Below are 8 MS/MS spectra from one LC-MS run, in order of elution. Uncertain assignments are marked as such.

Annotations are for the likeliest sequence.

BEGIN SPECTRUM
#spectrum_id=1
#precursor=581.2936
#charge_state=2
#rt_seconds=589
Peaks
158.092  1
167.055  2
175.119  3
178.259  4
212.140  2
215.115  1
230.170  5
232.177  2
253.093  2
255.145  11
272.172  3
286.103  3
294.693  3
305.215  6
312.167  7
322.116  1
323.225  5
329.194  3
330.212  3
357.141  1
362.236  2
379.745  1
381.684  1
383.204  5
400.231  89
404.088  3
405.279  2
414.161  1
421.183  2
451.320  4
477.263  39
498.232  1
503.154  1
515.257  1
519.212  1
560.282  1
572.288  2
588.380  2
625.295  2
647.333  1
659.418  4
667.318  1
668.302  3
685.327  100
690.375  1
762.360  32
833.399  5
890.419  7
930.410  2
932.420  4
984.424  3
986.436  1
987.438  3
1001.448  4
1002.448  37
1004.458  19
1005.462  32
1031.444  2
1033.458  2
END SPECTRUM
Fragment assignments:
y1-NH3 158.092
y1 175.119
y2-NH3 255.145
y2 272.172
DP(ox)G internal 286.103
whole tag 305.215
y3-NH3 312.167
y3 329.194
P(ox)GDA internal 357.141
b1 362.236
y4-NH3 383.204
y4 400.231
P(ox)GDAG internal 414.161
b2 477.263
y5-NH3 498.232
y5 515.257
b4 647.333
y7-H2O 667.318
y7-NH3 668.302
y7 685.327
b5 762.360
b6 833.399
b7 890.419
Best match: (tmtpro)-GDP(ox)GDAGPR - fair

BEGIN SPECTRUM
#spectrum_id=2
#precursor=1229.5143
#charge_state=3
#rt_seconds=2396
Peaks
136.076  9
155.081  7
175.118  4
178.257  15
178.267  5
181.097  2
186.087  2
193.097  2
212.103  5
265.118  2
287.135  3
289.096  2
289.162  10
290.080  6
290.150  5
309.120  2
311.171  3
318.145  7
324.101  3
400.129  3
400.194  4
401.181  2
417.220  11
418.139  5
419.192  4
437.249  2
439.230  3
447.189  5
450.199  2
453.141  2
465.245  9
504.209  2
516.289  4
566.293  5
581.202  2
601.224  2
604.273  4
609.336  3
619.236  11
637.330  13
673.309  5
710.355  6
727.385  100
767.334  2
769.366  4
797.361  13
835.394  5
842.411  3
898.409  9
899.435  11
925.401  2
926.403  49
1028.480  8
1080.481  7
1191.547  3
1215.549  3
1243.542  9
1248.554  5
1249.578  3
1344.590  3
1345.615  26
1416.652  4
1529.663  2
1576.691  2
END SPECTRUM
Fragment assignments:
immonium Y 136.076
PG internal 155.081
y1 175.118
GQ internal 186.087
PN internal 212.103
YT internal 265.118
TGQ internal 287.135
QC(cam) internal 289.096
y3 289.162
C(cam)E internal 290.080
PNV internal 311.171
PGY internal 318.145
YC(cam) internal 324.101
C(cam)EQ-H2O internal 400.129
y4-NH3 400.194
y4 417.220
C(cam)EQ internal 418.139
PGYT internal 419.192
a1 437.249
PNVQ internal 439.230
EPGY internal 447.189
YTGQ internal 450.199
YC(cam)E internal 453.141
b1 465.245
PGYEG internal 504.209
y5 516.289
b2 566.293
QYC(cam)E internal 581.202
PGYTGQ internal 604.273
a3 609.336
PGYEGD internal 619.236
b3 637.330
y13^2 673.309
y7-NH3 710.355
y7 727.385
a4 769.366
b4 797.361
y8 842.411
a5 898.409
y9 899.435
b5 926.403
y10 1028.480
b7 1080.481
y11 1191.547
a8 1215.549
b8 1243.542
y12 1248.554
b9 1344.590
y13 1345.615
y14 1416.652
b11 1529.663
y15 1576.691
Best match: (tmtpro)-C(cam)TAC(cam)EPGYTGQYC(cam)EQC(cam)APGYEGDPNVQGGR with an M+1 precursor - tentative; else (tmtpro)-C(cam)TAC(cam)EPGYTGQYC(cam)EQ(deam)C(cam)APGYEGDPNVQGGR - tentative; else (tmtpro)-C(cam)TAC(cam)EPGYTGQ(deam)YC(cam)EQC(cam)APGYEGDPNVQGGR - speculative

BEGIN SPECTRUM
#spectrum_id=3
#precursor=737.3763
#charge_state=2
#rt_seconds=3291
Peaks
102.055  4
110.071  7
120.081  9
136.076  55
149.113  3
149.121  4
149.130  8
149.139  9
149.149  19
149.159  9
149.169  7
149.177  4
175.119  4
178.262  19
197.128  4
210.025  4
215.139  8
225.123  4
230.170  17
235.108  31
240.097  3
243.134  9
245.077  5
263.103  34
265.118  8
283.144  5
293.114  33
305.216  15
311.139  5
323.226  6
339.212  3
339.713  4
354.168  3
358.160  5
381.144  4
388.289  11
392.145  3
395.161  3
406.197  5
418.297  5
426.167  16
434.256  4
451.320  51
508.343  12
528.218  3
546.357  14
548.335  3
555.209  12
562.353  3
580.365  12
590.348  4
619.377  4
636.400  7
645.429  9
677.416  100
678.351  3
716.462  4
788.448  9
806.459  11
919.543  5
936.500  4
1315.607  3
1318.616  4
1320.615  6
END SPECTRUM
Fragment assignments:
immonium E 102.055
immonium F 120.081
immonium Y 136.076
EL-CO internal 215.139
EL-H2O internal 225.123
a2 235.108
EL internal 243.134
b2 263.103
YE-CO internal 265.118
FY-CO internal 283.144
YE internal 293.114
whole tag 305.216
FY internal 311.139
YEL internal 406.197
b3 426.167
y1 451.320
b4 555.209
y2-H2O 562.353
y2 580.365
y3 677.416
y4-H2O 788.448
y4 806.459
y5 919.543
Best match: DFYELEPEK(tmtpro) - firm
Monoisotopic mass: 1472.7360 Da
Explained intensity: 63%

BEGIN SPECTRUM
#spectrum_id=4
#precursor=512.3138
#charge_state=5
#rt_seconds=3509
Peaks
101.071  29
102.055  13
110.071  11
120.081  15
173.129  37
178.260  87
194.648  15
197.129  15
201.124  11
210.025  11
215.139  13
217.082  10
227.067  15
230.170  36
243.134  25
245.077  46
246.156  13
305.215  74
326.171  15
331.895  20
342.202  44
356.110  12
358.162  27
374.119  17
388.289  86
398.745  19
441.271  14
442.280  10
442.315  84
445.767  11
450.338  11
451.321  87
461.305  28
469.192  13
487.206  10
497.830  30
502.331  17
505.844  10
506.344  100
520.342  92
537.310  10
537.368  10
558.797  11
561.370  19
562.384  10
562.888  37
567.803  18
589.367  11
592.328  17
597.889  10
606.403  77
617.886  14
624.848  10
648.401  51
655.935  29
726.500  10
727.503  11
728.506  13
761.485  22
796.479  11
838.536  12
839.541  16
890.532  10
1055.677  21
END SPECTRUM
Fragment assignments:
immonium Q 101.071
immonium E 102.055
SL-CO internal 173.129
SL internal 201.124
LE-CO internal 215.139
ED-CO internal 217.082
ED-H2O internal 227.067
LE internal 243.134
ED internal 245.077
whole tag 305.215
ELV internal 342.202
EDE-H2O internal 356.110
LED internal 358.162
EDE internal 374.119
y2^2 442.315
b5^2 445.767
y1 451.321
LEDE internal 487.206
y3-NH3^2 497.830
b2-H2O 502.331
y3^2 506.344
b2 520.342
b7-H2O^2 558.797
K(tmtpro)Q internal 561.370
y4^2 562.888
b7^2 567.803
y5-NH3^2 597.889
y5^2 606.403
b3 648.401
y6^2 655.935
b4 761.485
b5 890.532
Best match: SK(tmtpro)QLEDELVSLQK(tmtpro)K(tmtpro) - firm
Monoisotopic mass: 2556.5308 Da
Explained intensity: 64%

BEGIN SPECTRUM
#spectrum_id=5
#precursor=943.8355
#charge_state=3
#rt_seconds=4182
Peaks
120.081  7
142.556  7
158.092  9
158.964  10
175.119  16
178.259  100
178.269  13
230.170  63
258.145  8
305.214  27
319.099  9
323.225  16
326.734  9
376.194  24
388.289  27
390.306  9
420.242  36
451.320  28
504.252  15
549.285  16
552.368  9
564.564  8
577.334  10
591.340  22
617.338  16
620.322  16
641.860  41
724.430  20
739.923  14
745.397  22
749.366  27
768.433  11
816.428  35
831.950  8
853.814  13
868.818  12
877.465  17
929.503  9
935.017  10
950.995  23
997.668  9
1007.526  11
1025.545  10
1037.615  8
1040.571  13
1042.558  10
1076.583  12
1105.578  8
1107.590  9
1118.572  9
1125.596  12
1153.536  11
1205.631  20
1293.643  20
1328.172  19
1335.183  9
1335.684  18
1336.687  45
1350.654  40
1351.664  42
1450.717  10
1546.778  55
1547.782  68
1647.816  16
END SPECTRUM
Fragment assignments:
immonium F 120.081
y1-NH3 158.092
y1 175.119
whole tag 305.214
y4 376.194
b1 420.242
y5 504.252
b2 549.285
b5^2 591.340
y6 617.338
b3 620.322
b6^2 641.860
b8^2 739.923
y7 745.397
b4 749.366
b9^2 768.433
y8 816.428
y17^2 1040.571
b14^2 1042.558
y10 1076.583
y12 1293.643
y13 1350.654
y13+i 1351.664
y15 1546.778
y15+i 1547.782
y16 1647.816
Best match: (tmtpro)-DEAEK(tmtpro)TPVGGC(cam)FLAQLQSGGR with an M+1 precursor - firm
Monoisotopic mass: 2827.4784 Da
Explained intensity: 49%

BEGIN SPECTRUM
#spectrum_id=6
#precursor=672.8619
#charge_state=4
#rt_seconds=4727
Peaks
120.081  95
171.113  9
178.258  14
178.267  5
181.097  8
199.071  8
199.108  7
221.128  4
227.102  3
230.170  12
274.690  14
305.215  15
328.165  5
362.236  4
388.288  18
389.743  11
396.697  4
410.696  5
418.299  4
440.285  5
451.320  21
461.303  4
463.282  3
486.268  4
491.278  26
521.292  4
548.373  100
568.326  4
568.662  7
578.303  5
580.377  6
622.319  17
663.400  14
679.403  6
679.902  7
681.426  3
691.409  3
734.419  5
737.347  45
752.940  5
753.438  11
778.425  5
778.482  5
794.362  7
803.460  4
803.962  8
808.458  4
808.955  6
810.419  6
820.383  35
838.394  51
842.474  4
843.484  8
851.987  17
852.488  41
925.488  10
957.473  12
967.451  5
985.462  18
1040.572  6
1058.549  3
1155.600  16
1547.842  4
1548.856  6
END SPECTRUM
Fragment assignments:
immonium F 120.081
PT-CO internal 171.113
PT-H2O internal 181.097
PT internal 199.108
y2^2 274.690
whole tag 305.215
b1 362.236
y1 451.320
a2 463.282
b2 491.278
y2 548.373
y9^3 568.326
y9^3+i 568.662
FK(tmtpro) internal 580.377
b3 622.319
y3 663.400
y6^2 679.403
y6^2+i 679.902
TFK(tmtpro) internal 681.426
b4 737.347
y7^2 752.940
y7^2+i 753.438
y4 778.425
PTFK(tmtpro) internal 778.482
y8^2 803.460
y8^2+i 803.962
b5-H2O 820.383
b5 838.394
FK(tmtpro)FD internal 842.474
FK(tmtpro)FD internal+i 843.484
y9^2 851.987
y9^2+i 852.488
y5 925.488
a6 957.473
b6-H2O 967.451
b6 985.462
PTFK(tmtpro)FD internal 1040.572
Best match: (tmtpro)-GEMDTFPTFK(tmtpro)FDDPK(tmtpro) with an M+1 precursor - firm
Monoisotopic mass: 2686.4134 Da
Explained intensity: 79%

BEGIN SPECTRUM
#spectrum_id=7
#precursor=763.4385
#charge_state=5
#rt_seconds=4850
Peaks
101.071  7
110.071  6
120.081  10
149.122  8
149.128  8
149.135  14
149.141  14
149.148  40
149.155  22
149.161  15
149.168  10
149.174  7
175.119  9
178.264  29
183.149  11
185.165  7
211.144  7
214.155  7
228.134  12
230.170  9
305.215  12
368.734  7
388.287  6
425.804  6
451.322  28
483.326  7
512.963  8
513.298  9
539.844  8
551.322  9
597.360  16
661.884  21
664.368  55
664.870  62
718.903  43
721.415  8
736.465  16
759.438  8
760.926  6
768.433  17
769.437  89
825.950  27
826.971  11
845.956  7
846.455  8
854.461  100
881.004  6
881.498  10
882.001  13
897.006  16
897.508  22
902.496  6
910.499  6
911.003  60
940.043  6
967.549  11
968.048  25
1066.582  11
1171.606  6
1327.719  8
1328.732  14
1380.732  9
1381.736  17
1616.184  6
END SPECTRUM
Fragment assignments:
immonium Q 101.071
immonium H 110.071
LP-CO internal 183.149
LP internal 211.144
LN internal 228.134
whole tag 305.215
y3^2 368.734
b2^2 425.804
y1 451.322
y10^3 513.298
b4^2 539.844
y6^2 551.322
b5^2 597.360
b6^2 661.884
y8^2 664.368
y8^2+i 664.870
b7^2 718.903
y3 736.465
y17^3 759.438
y10-NH3^2 760.926
b8^2 768.433
y10^2 769.437
b9^2 825.950
b10-NH3^2 845.956
b10-NH3^2+i 846.455
b10^2 854.461
y12-H2O^2 881.004
y12-NH3^2 881.498
y12-NH3^2+i 882.001
b11-NH3^2 902.496
b11^2 911.003
b12^2 967.549
b12^2+i 968.048
y8 1327.719
y8+i 1328.732
Best match: (tmtpro)-K(tmtpro)LNNDENVDGLLVQLPLPEHIDERK(tmtpro) with an M+2 precursor - good
Monoisotopic mass: 3810.1461 Da
Explained intensity: 68%

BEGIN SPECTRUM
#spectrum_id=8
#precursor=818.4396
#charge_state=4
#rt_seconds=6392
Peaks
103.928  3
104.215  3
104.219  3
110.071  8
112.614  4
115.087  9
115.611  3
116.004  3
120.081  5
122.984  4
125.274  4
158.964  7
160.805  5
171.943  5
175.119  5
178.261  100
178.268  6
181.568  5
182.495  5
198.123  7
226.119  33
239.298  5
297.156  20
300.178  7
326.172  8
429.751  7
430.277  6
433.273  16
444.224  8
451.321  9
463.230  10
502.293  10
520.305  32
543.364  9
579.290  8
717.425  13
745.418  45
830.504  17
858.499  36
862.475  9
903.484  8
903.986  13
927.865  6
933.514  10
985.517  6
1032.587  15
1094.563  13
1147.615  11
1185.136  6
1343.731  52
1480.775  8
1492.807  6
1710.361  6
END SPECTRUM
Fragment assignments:
immonium H 110.071
immonium F 120.081
y1 175.119
PQ-CO internal 198.123
PQ internal 226.119
PQA internal 297.156
PVE internal 326.172
y4 430.277
b1 433.273
PQAF internal 444.224
PVEH internal 463.230
b2-H2O 502.293
b2 520.305
y5 543.364
a4 717.425
b4 745.418
a5 830.504
b5 858.499
y8 862.475
y17^2 903.484
y17^2+i 903.986
y9 933.514
y10 1032.587
y11 1147.615
y13 1343.731
y14 1480.775
Best match: (tmtpro)-QSPQLPQAFYPVEHPVDVAFGDILAAR with an M+1 precursor - firm
Monoisotopic mass: 3268.7205 Da
Explained intensity: 63%

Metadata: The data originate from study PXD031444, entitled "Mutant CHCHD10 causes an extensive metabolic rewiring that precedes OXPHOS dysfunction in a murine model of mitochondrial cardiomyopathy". The sample comes from Mus musculus. Sample conditions: material: heart. For digestion, trypsin was used. Mass spectrometer: Orbitrap Fusion Lumos. Fragmentation method: HCD.